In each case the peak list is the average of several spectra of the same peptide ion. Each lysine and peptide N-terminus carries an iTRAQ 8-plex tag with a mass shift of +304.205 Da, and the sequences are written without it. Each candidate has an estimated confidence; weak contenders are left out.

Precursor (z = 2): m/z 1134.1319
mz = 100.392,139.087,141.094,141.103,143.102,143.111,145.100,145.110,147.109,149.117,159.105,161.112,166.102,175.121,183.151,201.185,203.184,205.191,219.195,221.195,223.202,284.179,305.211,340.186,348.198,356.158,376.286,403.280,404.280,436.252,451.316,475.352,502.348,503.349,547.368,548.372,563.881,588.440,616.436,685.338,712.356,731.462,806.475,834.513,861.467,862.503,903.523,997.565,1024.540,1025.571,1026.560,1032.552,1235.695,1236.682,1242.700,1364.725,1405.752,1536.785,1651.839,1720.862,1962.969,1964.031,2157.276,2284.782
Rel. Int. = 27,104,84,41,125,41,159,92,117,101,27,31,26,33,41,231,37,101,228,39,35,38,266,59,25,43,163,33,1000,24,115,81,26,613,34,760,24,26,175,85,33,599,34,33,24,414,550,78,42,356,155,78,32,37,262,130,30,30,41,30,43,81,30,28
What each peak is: y1 +K 451.316 | y2 +P 548.372 | y5 +GSN 806.475 | y6 +P 903.523 | y7 +E 1032.552 | y9 +PL 1242.700 | y10 +Y 1405.752 | y11 +M 1536.785 | y12 +D 1651.839 | b1 +V 404.280 | b2 +V 503.349 | b3 +I 616.436 | b4 +D 731.462 | b5 +M 862.503 | b6 +Y 1025.571 | b8 +PL 1235.695 | b9 +E 1364.725 | a1 376.286 | a2 475.352 | a3 588.440 | a5 834.513 | a6 997.565 | internal PLE 340.186 | internal PGSN 356.158 | tag ion 305.211 | b6 isotope 1026.560 | b8 isotope 1236.682
Plausible peptides:
  VVIDMYPLEPGSNPK: high
Formula: C89[13C]14H167N23[15N]2O29S; Protein: Elongation factor G (fusA, P0A6M8); Position in protein: 518-532; Species: Escherichia coli

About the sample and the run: Source organism: Escherichia coli. Fragmentation technique: HCD.